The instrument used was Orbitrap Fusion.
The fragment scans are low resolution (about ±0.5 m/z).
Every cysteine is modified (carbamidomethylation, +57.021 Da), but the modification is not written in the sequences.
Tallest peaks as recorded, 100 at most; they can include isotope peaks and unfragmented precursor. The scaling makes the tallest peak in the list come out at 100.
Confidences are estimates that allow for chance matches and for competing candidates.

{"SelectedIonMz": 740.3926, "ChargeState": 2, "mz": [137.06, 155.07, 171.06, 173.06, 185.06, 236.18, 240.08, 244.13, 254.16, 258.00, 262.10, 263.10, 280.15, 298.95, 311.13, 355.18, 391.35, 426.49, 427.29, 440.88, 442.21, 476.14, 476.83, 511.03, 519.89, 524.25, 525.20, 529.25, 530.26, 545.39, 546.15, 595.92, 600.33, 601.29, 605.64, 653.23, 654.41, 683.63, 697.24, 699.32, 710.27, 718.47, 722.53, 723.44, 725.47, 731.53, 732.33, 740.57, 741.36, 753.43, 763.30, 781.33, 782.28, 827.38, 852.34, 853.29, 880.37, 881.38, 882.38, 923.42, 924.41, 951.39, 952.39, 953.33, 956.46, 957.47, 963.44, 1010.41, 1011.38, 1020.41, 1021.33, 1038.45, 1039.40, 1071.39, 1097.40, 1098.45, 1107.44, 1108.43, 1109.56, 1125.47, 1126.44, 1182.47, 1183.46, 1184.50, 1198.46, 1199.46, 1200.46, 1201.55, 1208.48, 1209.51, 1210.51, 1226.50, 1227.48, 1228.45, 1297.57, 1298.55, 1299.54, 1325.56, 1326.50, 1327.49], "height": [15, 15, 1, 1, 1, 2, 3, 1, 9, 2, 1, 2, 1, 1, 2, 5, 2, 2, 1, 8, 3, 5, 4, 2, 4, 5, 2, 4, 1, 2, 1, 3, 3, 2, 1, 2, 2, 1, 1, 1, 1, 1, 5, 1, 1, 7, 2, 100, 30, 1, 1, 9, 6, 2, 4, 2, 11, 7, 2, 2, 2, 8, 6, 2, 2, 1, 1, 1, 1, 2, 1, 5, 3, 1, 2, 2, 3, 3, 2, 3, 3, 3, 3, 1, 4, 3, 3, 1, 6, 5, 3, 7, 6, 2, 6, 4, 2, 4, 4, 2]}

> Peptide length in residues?
Peptide length = 14 residues.

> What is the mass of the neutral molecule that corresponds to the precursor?
The calculation (m/z − 1.00728) × 2 returns 1478.771 Da.

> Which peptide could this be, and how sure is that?
IR[Label:13C(6)15N(4)]EDEGAVASSTVK[Label:13C(6)15N(2)] (0.99)

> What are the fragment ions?
y1 155.07 | y1-H2O 137.06 | b8 880.37 | y2 254.16 | b7 781.33 | b9 951.39 | b8(2+) 440.88 | b12 1226.50 | parent-H2O(2+) 731.53 | b8 M+1 881.38 | b12-H2O 1208.48 | b12 M+1 1227.48 | b9 M+1 952.39 | b7 M+1 782.28 | y3 355.18 | b4 524.25 | b10 1038.45 | y5 529.25 | a8 852.34 | b13 1325.56 | b10 M+1 1039.40 | y6 600.33 | y12-H2O 1182.47 | y4 442.21 | b11-H2O 1107.44 | b11 1125.47 | b2-NH3 263.10 | b5 653.23 | b4 M+1 525.20 | y10 956.46 | a9 923.42 | y9 827.38 | b10-H2O 1020.41 | y2-H2O 236.18 | y10 M+1 957.47 | b2-H2O 262.10 | y5 M+1 530.26 | b2 280.15 | y7 699.32 | b6 710.27 | y13(2+) 683.63 | b7-H2O 763.30 | y11 1071.39